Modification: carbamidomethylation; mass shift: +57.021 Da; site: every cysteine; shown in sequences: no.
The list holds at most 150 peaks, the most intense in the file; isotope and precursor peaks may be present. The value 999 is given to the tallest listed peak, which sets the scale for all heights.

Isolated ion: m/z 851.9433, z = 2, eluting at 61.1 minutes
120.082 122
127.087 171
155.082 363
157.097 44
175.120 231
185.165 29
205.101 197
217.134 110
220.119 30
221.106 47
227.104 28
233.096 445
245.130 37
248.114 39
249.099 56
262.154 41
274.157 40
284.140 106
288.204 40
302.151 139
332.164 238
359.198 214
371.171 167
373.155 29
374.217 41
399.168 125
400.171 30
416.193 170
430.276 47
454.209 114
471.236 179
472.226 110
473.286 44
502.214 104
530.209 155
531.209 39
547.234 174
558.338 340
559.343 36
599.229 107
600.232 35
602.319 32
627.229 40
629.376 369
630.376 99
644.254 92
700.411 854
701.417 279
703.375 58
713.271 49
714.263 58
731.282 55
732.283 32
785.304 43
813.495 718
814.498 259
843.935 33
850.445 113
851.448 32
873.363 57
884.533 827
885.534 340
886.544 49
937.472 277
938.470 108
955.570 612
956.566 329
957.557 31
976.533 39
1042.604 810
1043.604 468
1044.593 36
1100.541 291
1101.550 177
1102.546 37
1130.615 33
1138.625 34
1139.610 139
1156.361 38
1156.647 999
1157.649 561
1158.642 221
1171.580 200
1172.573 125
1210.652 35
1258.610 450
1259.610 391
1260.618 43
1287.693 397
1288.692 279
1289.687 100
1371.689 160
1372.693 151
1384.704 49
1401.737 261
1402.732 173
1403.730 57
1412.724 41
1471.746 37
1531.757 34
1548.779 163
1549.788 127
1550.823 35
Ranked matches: {"GPFNMNSAAIAAGAAAIR": "very high, 99%"}
Modifications: none
Precursor error: +5.9 ppm
Share of listed intensity explained: 67%
Observed mass: 1701.872 Da
Identified fragments: imm F = 120.082 | a2 = 127.087 | b2 = 155.082 | y1 = 175.120 | PF-CO internal = 217.134 | PF internal = 245.130 | a3 = 274.157 | b3-H2O = 284.140 | y2 = 288.204 | b3 = 302.151 | b4-NH3 = 399.168 | b4-NH3 iso1 = 400.171 | b4 = 416.193 | y4 = 430.276 | b5-NH3 = 530.209 | b5-NH3 iso1 = 531.209 | b5 = 547.234 | y6 = 558.338 | y6 iso1 = 559.343 | y7 = 629.376 | y7 iso1 = 630.376 | b6-NH3 = 644.254 | y8 = 700.411 | y8 iso1 = 701.417 | b7-NH3 = 731.282 | b7-NH3 iso1 = 732.283 | y9 = 813.495 | y9 iso1 = 814.498 | b9-NH3 = 873.363 | y10 = 884.533 | y10 iso1 = 885.534 | y10 iso2 = 886.544 | y11 = 955.570 | y11 iso1 = 956.566 | y12 = 1042.604 | y12 iso1 = 1043.604 | y13-NH3 = 1139.610 | y13 = 1156.647 | y13 iso1 = 1157.649 | y13 iso2 = 1158.642 | y14 = 1287.693 | y14 iso1 = 1288.692 | y14 iso2 = 1289.687 | y15-NH3 = 1384.704 | y15 = 1401.737 | y15 iso1 = 1402.732 | y15 iso2 = 1403.730
Probable second peptide in the scan: TMVISAYSFTEVAQR, 2+, precursor 851.93. Ions: b2 = 233.096 | b3 = 332.164 | y3 = 374.217 | y4 = 473.286 | y6 = 703.375 | y7 = 850.445 | y8 = 937.472 | y9 = 1100.541 | y10 = 1171.580 | y11 = 1258.610 | y12 = 1371.689

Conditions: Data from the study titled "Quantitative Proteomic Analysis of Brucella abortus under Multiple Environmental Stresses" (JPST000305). Origin (species): Brucella abortus. Sample conditions: strain: 104-M; material: cells. Proteolysis: trypsin. Spectra were acquired on Q Exactive.